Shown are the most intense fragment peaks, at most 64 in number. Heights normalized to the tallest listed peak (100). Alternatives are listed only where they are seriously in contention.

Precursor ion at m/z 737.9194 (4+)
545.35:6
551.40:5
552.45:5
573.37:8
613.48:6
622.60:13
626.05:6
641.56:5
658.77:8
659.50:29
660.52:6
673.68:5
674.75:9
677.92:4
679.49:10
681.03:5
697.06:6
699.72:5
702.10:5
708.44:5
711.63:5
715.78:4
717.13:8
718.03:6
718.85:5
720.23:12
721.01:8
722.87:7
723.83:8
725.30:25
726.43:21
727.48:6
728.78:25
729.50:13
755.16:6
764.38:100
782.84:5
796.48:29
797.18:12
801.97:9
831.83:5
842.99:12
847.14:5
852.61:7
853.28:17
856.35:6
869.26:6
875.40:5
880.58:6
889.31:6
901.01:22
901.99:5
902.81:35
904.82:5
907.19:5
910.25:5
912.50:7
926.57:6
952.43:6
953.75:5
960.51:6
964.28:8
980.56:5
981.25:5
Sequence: FTPSLITTQGVVIPDTHLINVNQVITK
Posterior probability: 90%
Molecular formula: C134H222N34O40
Calculated mass: 2947.6383 Da
Matched intensity: 39%
Bond coverage: 6 of 26
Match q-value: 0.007
Measured neutral mass: 2947.648 Da
Order taken from the database: F1-T2, P3-L5, T7-V11, P14-K27
Annotation: y14++ 796.48; y15++ 853.28; y16++ 902.81; y21+++ 764.38; y22+++ 801.97; y25+++ 901.01; b6 659.50; b13++ 679.49; b6 13C 660.52

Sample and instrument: Species listed for the study: Bathymodiolus thermophilus and Bathymodiolus azoricus. Sample details: material: gill tissue. The sample was digested using trypsin. Fragment m/z values are accurate only to about 0.5.